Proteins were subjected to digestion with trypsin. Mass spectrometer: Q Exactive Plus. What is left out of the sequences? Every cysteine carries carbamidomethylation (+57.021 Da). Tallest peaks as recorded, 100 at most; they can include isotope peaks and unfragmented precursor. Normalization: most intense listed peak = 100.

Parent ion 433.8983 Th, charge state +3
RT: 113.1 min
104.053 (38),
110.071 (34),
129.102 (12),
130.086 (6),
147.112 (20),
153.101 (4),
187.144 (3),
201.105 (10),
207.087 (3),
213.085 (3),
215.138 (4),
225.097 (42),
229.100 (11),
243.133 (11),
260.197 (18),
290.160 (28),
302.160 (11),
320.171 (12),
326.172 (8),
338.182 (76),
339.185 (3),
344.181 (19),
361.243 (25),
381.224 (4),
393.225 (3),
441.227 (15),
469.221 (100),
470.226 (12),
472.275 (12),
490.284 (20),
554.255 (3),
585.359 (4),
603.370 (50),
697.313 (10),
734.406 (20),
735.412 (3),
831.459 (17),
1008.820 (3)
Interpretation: HSLMPMLETLK, 99%
Mods: none | Monoisotopic mass: 1298.6727 Da | Intensity explained: 91% | Bonds covered: 9 of 10 | Stretches of unproven order: H1-S2
Interpreted peaks: 469.221 [b(4)], 338.182 [b(3)], 603.370 [y(5)], 225.097 [b(2)], 104.053 [M immonium], 110.071 [H immonium], 361.243 [y(3)], 734.406 [y(6)], 147.112 [y(1)], 490.284 [y(4)], 344.181 [int LET], 260.197 [y(2)], 831.459 [y(7)], 441.227 [a(4)], 472.275 [y(4)-H2O], 320.171 [b(3)-H2O], 129.102 [y(1)-H2O], 470.226 [b(4) isotope], 229.100 [int MP], 243.133 [int LE], 201.105 [int MP-CO], 697.313 [b(6)], 326.172 [int LET-H2O], 130.086 [y(1)-NH3], 215.138 [int TL], 585.359 [y(5)-H2O], 735.412 [y(6) isotope], 207.087 [b(2)-H2O], 187.144 [int TL-CO], 339.185 [b(3) isotope]